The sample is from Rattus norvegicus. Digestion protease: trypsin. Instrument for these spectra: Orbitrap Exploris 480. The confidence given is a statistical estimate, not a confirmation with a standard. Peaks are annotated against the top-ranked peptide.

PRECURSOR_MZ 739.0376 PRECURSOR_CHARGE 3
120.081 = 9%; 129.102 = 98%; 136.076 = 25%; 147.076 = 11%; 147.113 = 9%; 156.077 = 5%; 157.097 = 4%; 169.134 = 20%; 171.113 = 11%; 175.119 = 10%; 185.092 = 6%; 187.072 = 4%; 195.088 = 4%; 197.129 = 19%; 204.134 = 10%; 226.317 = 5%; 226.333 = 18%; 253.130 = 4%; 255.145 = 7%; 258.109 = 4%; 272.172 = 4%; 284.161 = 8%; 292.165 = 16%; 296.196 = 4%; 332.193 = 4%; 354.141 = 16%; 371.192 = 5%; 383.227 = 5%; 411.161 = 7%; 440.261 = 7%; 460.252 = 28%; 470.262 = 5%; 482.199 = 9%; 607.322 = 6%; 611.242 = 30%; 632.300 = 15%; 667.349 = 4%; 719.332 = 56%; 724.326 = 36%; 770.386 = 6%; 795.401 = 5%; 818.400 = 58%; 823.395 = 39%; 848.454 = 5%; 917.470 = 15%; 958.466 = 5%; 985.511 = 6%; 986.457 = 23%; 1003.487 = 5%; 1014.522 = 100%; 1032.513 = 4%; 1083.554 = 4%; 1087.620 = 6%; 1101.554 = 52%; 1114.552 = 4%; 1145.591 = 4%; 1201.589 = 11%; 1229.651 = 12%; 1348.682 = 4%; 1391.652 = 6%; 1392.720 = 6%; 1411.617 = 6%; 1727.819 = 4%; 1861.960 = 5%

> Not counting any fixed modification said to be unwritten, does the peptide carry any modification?
Nope.

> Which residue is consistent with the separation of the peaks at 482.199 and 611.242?
The difference is 129.043, which corresponds to glutamate (E), residue mass 129.043.

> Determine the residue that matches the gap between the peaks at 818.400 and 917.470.
Measured gap 99.070 versus residue mass 99.068: a match to valine (V).

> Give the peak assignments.
y1 +R (175.119), y2 +P (272.172), y4 +TS (460.252), y6 +GD (632.300), y7 +S (719.332), y8 +V (818.400), y9 +V (917.470), y10 +P (1014.522), y11 +S (1101.554), y12 +K (1229.651), y13 +Y (1392.720), y18 (1861.960), b3 +TDH (354.141), b4 +G (411.161), b5 +A (482.199), b6 +E (611.242), b7 +I (724.326), b8 +V (823.395), b9 +Y (986.457), b10 +K (1114.552), b11 +S (1201.589), y2-NH3 (255.145), a8 (795.401), a9 (958.466), int(SP-CO) (157.097), int(PV-CO) (169.134), int(SP) (185.092), int(HG) (195.088), int(PV) (197.129), int(GAE) (258.109), int(SPV) (284.161), int(YK) (292.165), int(PVV) (296.196), int(GAEI) (371.192), int(SPVV) (383.227), Imm-Y (136.076)

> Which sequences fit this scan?
TDHGAEIVYKSPVVSGDTSPR
Assignment confidence: 0.99

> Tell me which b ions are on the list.
b3, b4, b5, b6, b7, b8, b9, b10 and b11.